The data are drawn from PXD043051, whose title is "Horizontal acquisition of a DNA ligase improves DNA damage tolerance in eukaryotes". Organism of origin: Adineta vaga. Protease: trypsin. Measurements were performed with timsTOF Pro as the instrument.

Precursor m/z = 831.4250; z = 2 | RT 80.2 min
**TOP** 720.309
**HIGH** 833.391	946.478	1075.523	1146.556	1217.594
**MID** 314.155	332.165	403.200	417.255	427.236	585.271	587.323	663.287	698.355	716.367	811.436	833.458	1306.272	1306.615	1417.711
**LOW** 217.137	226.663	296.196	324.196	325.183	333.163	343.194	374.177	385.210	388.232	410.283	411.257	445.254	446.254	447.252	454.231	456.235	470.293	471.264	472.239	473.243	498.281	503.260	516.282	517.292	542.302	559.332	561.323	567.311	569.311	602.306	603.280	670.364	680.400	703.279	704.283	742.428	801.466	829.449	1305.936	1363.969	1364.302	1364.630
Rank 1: MISIAAELVGC[Carbamidomethyl]NLDR, probability 0.65 / MISIAAEVLGC[Carbamidomethyl]NLDR, probability 0.10
Neutral mass: 1660.835 Da
Labelled peaks for the leading candidate:
217.137 → a_2
314.155 → b_3-H2O
332.165 → b_3
385.210 → internal IAAE
427.236 → b_4-H2O
516.282 → b_5
569.311 → b_6-H2O
587.323 → b_6
698.355 → b_7-H2O
716.367 → b_7
811.436 → b_8-H2O
829.449 → b_8
833.391 → y_7
946.478 → y_8
1075.523 → y_9
1146.556 → y_10
1217.594 → y_11
1417.711 → y_13